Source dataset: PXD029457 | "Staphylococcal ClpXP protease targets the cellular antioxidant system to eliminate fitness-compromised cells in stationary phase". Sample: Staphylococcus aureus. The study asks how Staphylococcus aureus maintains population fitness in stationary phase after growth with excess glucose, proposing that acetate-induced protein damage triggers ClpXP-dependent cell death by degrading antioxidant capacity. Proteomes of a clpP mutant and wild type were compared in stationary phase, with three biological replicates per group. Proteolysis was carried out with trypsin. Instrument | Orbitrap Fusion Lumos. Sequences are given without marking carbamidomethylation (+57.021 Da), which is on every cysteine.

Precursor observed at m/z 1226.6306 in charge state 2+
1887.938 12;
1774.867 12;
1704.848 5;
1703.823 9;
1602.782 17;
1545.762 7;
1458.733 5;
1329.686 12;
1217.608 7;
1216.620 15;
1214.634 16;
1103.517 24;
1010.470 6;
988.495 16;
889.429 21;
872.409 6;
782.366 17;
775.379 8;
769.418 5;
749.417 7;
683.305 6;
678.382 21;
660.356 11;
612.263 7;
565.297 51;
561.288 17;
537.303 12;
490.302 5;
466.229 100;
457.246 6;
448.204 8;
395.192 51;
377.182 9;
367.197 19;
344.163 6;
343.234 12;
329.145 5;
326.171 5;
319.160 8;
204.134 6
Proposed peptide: [-17.0265]-QPSVAVIATGSELLDVNDVLEDGK 99%
Modifications: cyclisation to pyroglutamate on the N-terminus; Monoisotopic mass: 2451.2381 Da; Mass error: +3.5 ppm; Explained intensity: 80%; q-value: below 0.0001; Precursor neutral mass: 2451.247 Da
Labelled peaks:
y2	204.134
y3	319.160
y4	448.204
y5	561.288
y6	660.356
y7	775.379
y8	889.429
y9	988.495
y10	1103.517
y12	1329.686
y13	1458.733
y14	1545.762
y15	1602.782
y16	1703.823
y17	1774.867
y18	1887.938
b4	395.192
b5	466.229
b6	565.297
b7	678.382
b8	749.417
b4-H2O	377.182
a4	367.197
a6	537.303
parent-H2O++	1217.608
int DVN	329.145